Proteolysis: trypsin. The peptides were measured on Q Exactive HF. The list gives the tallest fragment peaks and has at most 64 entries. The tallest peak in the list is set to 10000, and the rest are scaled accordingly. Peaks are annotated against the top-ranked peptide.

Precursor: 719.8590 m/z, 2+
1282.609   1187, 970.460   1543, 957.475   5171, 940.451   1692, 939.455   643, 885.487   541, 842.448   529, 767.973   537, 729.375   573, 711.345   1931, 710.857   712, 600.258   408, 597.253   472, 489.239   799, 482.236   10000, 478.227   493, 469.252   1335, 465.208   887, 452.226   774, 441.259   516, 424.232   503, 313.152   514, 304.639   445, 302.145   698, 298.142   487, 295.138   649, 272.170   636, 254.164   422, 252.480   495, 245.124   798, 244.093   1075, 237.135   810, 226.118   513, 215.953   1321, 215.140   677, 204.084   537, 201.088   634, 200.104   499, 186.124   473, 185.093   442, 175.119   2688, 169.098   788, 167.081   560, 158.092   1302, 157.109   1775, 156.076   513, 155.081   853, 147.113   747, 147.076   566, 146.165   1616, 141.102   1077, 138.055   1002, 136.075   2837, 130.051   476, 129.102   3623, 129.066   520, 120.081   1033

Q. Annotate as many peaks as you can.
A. y1 at 175.119; y4 at 482.236; y5 at 597.253; y8 at 970.460; y11 at 1282.609; b2 at 254.164; b4 at 469.252; b6 at 729.375; b7 at 842.448; b8 at 957.475; y1-H2O at 157.109; y1-NH3 at 158.092; y2-NH3 at 245.124; y3-NH3 at 302.145; y4-NH3 at 465.208; b2-NH3 at 237.135; b4-NH3 at 452.226; b8-H2O at 939.455; b8-NH3 at 940.451; a4 at 441.259; precursor-H2O++ at 710.857; precursor-NH3++ at 711.345; int(PS-H2O) at 167.081; int(PS) at 185.093; int(QP) at 226.118; int(PSQ-H2O) at 295.138; int(PSQ) at 313.152; Imm-Y at 136.075

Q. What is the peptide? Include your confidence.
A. RPSQPYIDYGSR
Reliability: 99%
Runners-up: nothing close

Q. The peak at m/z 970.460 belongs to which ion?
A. The ion y8 gives the peak at m/z 970.460; it corresponds to the last 8 residues (PYIDYGSR), charge 1+.